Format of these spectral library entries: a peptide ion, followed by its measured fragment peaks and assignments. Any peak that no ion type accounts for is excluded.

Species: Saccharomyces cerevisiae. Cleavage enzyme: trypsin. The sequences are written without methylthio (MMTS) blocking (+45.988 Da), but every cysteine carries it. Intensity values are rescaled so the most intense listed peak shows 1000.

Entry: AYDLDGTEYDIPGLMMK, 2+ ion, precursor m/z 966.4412
```text
676.36 = 1000 y6
350.14 = 485 b3
207.11 = 267 a2
136.08 = 224 immonium Y
147.11 = 218 y1
789.44 = 179 y7
1067.53 = 177 y9
129.10 = 174 y1-H2O
235.11 = 162 b2
130.09 = 152 y1-NH3
904.47 = 116 y8
409.20 = 113 y3
1469.68 = 112 y13
1196.58 = 108 y10
399.21 = 95 internal PGLM
278.15 = 77 y2
268.17 = 75 internal IPG
530.25 = 70 internal PGLMM
344.15 = 60 internal DLD
```
Chance of being right: 99%

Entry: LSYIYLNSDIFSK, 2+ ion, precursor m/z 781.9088
```text
136.08 = 1000 immonium Y
1086.55 = 701 y9
346.18 = 517 b3-H2O
923.49 = 379 y8
810.40 = 308 y7
249.16 = 286 internal YI-CO
364.19 = 266 b3
1199.64 = 204 y10
381.22 = 159 y3
277.16 = 141 internal YI
696.36 = 115 y6
201.12 = 106 b2
449.28 = 101 a4
234.15 = 97 y2
494.30 = 93 y4
173.13 = 82 a2
251.10 = 74 internal SY
147.11 = 62 y1
430.20 = 61 internal LNSD
609.33 = 60 y5
120.08 = 56 immonium F
477.28 = 53 b4
1362.71 = 52 y11
1449.73 = 46 y12
223.11 = 41 internal SY-CO
129.10 = 39 y1-H2O
527.25 = 39 internal SYIY
1068.54 = 35 y9-H2O
317.11 = 35 internal NSD
440.22 = 34 internal YIY
183.11 = 34 b2-H2O
130.09 = 33 y1-NH3
793.38 = 33 y7-NH3
459.26 = 32 b4-H2O
202.08 = 30 internal NS
640.33 = 30 b5
622.32 = 28 b5-H2O
612.34 = 26 a5
906.45 = 24 y8-NH3
678.34 = 22 y6-H2O
1182.61 = 21 b10
391.20 = 21 internal YLN
390.24 = 20 internal IYL
336.19 = 16 a3
792.39 = 15 y7-H2O
```
Chance of being right: 99%

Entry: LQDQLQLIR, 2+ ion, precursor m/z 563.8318
```text
885.52 = 1000 y7
242.15 = 263 b2
770.49 = 247 y6
175.12 = 235 y1
996.55 = 199 y8-NH3
529.35 = 174 y4
642.43 = 163 y5
225.12 = 122 b2-NH3
401.29 = 107 y3
101.07 = 99 immonium Q
498.29 = 97 y8-H2O 2+
288.21 = 71 y2
357.18 = 70 b3
```
Chance of being right: 99%

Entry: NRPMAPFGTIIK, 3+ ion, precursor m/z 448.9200
```text
104.05 = 1000 immonium M
570.28 = 444 b5
120.08 = 331 immonium F
542.29 = 240 a5
499.25 = 209 b4
187.14 = 169 y3 2+
775.47 = 153 y7
531.35 = 152 y5
147.11 = 151 y1
388.24 = 151 y7 2+
129.10 = 122 y1-H2O
678.42 = 119 y6
649.34 = 78 b6-H2O
130.09 = 71 y1-NH3
260.20 = 69 y2
```
Chance of being right: 99%